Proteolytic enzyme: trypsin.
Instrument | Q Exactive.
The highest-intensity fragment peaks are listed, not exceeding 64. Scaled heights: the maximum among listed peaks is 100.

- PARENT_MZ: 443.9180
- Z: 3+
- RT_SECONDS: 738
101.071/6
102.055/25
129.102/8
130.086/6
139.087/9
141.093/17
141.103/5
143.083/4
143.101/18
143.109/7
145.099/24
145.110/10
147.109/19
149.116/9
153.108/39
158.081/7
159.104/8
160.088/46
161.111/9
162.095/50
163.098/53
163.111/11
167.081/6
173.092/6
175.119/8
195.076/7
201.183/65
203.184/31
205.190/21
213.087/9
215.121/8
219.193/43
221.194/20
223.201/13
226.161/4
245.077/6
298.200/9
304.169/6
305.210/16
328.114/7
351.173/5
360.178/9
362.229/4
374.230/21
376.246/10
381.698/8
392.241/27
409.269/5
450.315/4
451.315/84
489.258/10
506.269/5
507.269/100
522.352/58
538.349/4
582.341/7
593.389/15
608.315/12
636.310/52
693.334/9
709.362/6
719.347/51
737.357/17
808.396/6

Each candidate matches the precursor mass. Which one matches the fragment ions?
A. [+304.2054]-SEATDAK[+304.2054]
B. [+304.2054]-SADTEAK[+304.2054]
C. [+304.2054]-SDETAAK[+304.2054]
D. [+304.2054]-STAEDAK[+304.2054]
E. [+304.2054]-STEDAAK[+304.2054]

The answer is [+304.2054]-SDETAAK[+304.2054], option C. Matching b and y ions: 5 for A, 5 for B, 9 for C, 5 for D and 7 for E.

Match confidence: almost certain
Ions assigned: 102.055: Imm-E, 226.161: y1²⁺, 305.210: tag ion, 392.241: b1, 451.315: y1, 489.258: b2-H2O, 507.269: b2, 522.352: y2, 593.389: y3, 608.315: a3, 636.310: b3, 709.362: a4, 719.347: b4-H2O, 737.357: b4, 808.396: b5